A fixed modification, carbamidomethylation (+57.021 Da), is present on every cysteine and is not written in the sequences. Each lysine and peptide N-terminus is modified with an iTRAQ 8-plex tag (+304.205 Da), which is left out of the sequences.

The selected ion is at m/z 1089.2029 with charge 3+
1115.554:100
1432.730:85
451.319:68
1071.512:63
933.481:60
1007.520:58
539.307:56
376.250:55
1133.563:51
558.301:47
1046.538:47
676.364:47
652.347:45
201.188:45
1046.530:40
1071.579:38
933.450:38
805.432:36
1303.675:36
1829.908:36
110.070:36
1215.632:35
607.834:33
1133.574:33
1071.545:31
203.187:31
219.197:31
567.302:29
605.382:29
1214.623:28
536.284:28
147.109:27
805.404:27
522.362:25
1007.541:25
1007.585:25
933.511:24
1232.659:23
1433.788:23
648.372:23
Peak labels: {"imm H": 110.070, "b1": 376.250, "y1": 451.319, "y2": 522.362, "y7++": 536.284, "b2": 539.307, "b7-H2O++": 558.301, "b7++": 567.302, "b8-H2O++": 607.834, "a3": 648.372, "b9++": 652.347, "b3": 676.364, "b4": 805.404, "b5": 933.481, "y7-CH4SO": 1007.541, "b6": 1046.538, "y7": 1071.545, "b7": 1133.574, "b8-H2O": 1214.623, "b8-NH3": 1215.632, "b8": 1232.659, "b9": 1303.675, "b10": 1432.730, "b14-H2O": 1829.908}
Call: AYHEQLSVAEITNSAFEPSSMM(ox)AK (prob. 55%) / AYHEQLSVAEITNSAFEPSSM(ox)MAK (prob. 45%)
Localization is not certain.
Protein match: Tubulin alpha chain (Ahy_A07g033303, A0A445BU13)
Residues: 281-304
Species: Arachis hypogaea

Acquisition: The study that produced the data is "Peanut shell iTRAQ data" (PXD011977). Source organism: Arachis hypogaea. Recorded for this sample: run type: fraction series; material: shell; extract: high-pH reversed-phase peptide fraction; itraq channels: mixed treatment conditions. The sample was digested using trypsin. MS instrument: TripleTOF 5600.